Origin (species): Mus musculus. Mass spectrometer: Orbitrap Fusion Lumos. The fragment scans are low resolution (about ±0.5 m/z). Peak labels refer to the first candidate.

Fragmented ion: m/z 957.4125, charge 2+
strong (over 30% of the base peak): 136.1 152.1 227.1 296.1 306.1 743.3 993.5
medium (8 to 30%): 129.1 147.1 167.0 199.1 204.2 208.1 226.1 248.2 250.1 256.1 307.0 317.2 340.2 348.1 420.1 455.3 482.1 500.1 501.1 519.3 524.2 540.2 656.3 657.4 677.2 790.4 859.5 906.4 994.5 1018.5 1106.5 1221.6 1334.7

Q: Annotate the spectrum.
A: 129.1 = y(1)-H2O; 136.1 = immonium Y; 147.1 = y(1); 204.2 = y(2); 256.1 = b(3)-H3PO4; 317.2 = y(3); 482.1 = b(5)-H3PO4; 519.3 = y(5); 656.3 = y(6); 743.3 = y(7); 790.4 = b(7)-H2O or b(14)-H2O++; 906.4 = y(8); 993.5 = y(9); 994.5 = y(9) 13C; 1106.5 = y(10); 1221.6 = y(11); 1334.7 = y(12)

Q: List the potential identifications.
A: GES(ph)PELDLSYSHSDLGK [very strong]

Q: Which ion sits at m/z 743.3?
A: The peak at m/z 743.3 comes from y(7), that is, the last 7 residues (SHSDLGK), charge 1+.